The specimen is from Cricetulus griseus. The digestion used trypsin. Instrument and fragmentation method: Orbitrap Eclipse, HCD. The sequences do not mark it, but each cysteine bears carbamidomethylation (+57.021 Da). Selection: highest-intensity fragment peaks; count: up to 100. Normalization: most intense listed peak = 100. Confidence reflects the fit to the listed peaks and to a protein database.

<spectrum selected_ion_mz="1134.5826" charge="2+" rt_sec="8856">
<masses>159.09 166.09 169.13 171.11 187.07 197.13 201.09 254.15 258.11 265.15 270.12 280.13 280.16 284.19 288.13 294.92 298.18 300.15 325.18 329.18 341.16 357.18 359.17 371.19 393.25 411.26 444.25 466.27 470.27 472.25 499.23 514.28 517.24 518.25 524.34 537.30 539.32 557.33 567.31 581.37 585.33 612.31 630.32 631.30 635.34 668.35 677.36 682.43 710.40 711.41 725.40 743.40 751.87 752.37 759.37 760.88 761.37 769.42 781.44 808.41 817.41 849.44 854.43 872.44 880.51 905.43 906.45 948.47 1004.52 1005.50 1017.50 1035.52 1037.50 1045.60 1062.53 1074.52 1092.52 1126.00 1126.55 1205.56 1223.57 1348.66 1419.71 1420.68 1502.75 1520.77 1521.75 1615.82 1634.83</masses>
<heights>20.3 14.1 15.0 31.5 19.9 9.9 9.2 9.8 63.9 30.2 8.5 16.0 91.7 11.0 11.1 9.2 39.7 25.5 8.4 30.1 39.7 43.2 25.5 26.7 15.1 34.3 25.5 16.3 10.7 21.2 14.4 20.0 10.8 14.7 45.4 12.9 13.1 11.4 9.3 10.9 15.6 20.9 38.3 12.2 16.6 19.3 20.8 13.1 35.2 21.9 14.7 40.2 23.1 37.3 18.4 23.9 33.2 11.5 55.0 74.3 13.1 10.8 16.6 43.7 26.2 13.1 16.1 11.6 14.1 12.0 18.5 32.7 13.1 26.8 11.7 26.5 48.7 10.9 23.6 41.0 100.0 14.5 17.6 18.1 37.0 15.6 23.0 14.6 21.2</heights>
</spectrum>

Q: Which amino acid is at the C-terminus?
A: Phenylalanine, symbol F.

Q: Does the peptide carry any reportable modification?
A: No.

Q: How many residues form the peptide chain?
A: Its length is 21 residues.

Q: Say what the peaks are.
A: [(166.09, "y_1"), (265.15, "y_2"), (635.34, "y_6"), (1045.60, "y_10"), (288.13, "b_2"), (359.17, "b_3"), (472.25, "b_4"), (630.32, "b_6"), (743.40, "b_7"), (872.44, "b_8"), (1035.52, "b_9"), (1092.52, "b_10"), (1223.57, "b_11"), (1419.71, "b_13"), (1520.77, "b_14"), (270.12, "b_2-H2O"), (341.16, "b_3-H2O"), (612.31, "b_6-H2O"), (725.40, "b_7-H2O"), (854.43, "b_8-H2O"), (1017.50, "b_9-H2O"), (1074.52, "b_10-H2O"), (1205.56, "b_11-H2O"), (1502.75, "b_14-H2O"), (1615.82, "b_15-H2O"), (258.11, "internal-GEA"), (280.16, "internal-PVT-H2O"), (284.19, "internal-LIG"), (298.18, "internal-PVT"), (300.15, "internal-IGE"), (357.18, "internal-GEAV"), (371.19, "internal-IGEA"), (411.26, "internal-PVTL"), (524.34, "internal-PVTLI"), (159.09, "imm W")]

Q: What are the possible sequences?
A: WTAISALEYGMPVTLIGEAVF [95%]

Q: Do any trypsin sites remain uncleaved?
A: Missed sites: 0.

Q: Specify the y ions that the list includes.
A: y1, y2, y6 and y10.

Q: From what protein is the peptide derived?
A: 6-phosphogluconate dehydrogenase, decarboxylating (Pgd, A0A8C2LHM0), residues 266 to 286 (shared; other genes: 1).